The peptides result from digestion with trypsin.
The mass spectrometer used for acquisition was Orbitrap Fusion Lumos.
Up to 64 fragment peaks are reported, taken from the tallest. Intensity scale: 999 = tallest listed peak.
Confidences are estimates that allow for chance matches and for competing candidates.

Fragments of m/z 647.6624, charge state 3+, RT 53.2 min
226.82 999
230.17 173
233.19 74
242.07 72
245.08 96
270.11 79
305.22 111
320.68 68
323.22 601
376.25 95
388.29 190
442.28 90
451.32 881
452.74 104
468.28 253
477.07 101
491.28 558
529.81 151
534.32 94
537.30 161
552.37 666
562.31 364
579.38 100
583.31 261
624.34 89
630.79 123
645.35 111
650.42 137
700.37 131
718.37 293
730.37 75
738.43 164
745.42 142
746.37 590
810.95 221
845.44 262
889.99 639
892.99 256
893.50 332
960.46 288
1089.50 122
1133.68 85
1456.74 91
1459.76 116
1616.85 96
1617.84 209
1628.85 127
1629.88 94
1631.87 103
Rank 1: [+304.2071]-YS[+27.9949]YVDENGETK[+304.2071]
Confidence: 85%
Next best: anything else, probability 15%
Modifications: a TMTpro tag on the N-terminus, formylation on S2 and a TMTpro tag on K11; Formula: C73[13C]14H131N15[15N]4O30; Error: -0.3 ppm; Matched intensity: 35%; Backbone bonds with an ion: 9 of 10; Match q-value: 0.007; Order taken from the database: G8-E9
Peak labels: y1 (451.32); y2 (552.37); b3 (746.37); a3 (718.37); b5 (960.46); b4 (845.44); b2 (583.31); b1 (468.28); y4 (738.43); b6 (1089.50); tag ion (305.22)